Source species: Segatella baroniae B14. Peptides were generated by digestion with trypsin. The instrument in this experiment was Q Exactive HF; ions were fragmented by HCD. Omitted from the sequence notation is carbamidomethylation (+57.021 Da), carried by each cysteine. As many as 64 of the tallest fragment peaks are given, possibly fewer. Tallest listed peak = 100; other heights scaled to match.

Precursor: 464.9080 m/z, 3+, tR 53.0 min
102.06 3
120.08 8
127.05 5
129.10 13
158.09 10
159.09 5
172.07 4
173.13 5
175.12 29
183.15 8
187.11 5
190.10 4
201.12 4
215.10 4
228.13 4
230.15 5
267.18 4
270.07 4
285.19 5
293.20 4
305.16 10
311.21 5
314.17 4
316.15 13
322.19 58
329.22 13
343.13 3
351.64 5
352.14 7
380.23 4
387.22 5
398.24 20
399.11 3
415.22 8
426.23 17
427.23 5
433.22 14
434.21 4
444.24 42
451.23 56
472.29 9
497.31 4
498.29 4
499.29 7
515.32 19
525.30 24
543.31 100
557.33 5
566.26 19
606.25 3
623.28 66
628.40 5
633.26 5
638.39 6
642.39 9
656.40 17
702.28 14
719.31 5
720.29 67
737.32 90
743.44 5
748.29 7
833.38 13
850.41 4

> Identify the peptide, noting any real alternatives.
KTVDVLNGDEFR
Reliability: 99%
Other possibilities: none close

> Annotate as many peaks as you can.
543.31 b5
737.32 y6
720.29 y6-17
623.28 y5
322.19 y2
451.23 y3
444.24 b4
175.12 y1
525.30 b5-18
515.32 a5
566.26 y4
426.23 b4-18
656.40 b6
433.22 y3-18
833.38 y7-17
329.22 b3
316.15 TVD internal
305.16 y2-17
158.09 y1-17
120.08 immonium F
415.22 TVDV internal
638.39 b6-18
173.13 TV-28 internal
628.40 a6
719.31 y6-18
230.15 b2
187.11 VD-28 internal
311.21 b3-18
228.13 LN internal
850.41 y7
314.17 VDV internal
172.07 NG internal
201.12 TV internal
215.10 VD internal
606.25 y5-17
102.06 immonium E

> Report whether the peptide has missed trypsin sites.
It contains 1, located after K1.

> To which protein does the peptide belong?
Outer membrane protein (PBR_0332, D8DXY3), residues 260 to 271.

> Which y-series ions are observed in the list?
y1, y2, y3, y4, y5, y6 and y7.

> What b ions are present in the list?
b2, b3, b4, b5 and b6.